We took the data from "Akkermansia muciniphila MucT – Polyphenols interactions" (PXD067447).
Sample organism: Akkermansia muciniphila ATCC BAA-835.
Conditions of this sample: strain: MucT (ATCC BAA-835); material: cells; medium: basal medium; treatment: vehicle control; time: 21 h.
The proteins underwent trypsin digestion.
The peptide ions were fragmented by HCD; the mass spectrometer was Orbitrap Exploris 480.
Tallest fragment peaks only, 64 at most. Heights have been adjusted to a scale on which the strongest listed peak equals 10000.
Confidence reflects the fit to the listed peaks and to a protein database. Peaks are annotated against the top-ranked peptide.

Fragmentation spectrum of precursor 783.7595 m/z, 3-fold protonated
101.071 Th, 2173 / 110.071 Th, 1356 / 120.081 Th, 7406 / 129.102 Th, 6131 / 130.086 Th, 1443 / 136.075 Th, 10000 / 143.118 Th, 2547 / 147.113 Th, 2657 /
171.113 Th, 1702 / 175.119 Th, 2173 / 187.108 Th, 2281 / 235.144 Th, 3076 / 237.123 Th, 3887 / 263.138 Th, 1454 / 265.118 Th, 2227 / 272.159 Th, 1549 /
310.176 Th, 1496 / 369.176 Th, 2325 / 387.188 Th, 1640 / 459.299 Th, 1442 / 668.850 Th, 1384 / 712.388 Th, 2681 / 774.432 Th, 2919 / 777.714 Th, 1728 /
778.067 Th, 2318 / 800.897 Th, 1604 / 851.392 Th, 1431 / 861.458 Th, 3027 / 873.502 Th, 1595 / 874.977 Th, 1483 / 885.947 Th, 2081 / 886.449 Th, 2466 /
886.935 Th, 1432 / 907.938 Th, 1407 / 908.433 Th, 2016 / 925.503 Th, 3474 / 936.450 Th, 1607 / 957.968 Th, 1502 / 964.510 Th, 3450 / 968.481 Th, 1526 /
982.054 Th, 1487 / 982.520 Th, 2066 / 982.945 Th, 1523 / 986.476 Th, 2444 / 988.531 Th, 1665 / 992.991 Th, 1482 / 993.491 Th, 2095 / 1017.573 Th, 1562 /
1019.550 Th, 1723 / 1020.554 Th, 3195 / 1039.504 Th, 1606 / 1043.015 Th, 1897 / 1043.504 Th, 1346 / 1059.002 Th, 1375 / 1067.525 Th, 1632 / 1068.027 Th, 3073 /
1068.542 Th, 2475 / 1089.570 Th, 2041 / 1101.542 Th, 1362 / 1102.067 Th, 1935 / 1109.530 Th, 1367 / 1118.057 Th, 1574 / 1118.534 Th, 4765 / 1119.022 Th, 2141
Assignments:
- 136.08: immonium Y
- 129.10: y1-H2O+
- 925.50: y16++
- 1020.55: b19++
- 861.46: y15++
- 147.11: y1+
- 369.18: b4-H2O+
- 187.11: a2+
- 387.19: b4+
- 1017.57: y18++
- 272.16: int VTA
- 310.18: y2+
- 982.05: y17++
- 130.09: y1-NH3+
Best candidate: DVTAIKAGKEDLESRLEALYK (prob. 90%)
Modifications: none
Chemical formula: C103H173N27O35
Precursor error: -0.9 ppm
Matched intensity: 29%
Backbone bonds with an ion: 6 of 20
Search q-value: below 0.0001
Observed mass: 2348.257 Da
Stretches of unproven order: D1-T3, A7-L19